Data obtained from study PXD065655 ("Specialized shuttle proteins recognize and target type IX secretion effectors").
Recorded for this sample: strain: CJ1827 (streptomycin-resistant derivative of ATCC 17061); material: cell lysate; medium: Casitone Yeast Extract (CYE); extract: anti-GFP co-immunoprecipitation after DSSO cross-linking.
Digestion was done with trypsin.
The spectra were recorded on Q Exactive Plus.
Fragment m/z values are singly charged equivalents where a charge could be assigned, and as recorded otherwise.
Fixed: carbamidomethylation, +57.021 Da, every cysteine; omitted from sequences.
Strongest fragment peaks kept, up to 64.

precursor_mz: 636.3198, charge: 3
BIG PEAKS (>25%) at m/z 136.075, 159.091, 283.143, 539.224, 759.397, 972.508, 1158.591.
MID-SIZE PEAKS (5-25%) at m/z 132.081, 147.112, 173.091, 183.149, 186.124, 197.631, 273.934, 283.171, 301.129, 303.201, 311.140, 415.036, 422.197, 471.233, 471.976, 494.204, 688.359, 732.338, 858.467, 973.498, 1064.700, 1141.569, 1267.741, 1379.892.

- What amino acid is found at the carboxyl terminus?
  Lysine (K).

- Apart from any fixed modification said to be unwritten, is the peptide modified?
  No reportable modification.

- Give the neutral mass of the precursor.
  First m/z − 1.00728, then × 3: 1905.938 Da.

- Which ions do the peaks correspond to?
  136.075  imm. Y
147.112  y1
159.091  imm. W
283.143  a2
301.129  WN internal
303.201  y3
311.140  b2
471.233  WNVA internal
539.224  b5
688.359  y6
732.338  b7-NH3
759.397  y7
858.467  y8
972.508  y9
1141.569  y10-NH3
1158.591  y10

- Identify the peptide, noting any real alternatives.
  FYGGNPIWNVAEQQGVK
Posterior probability: 99%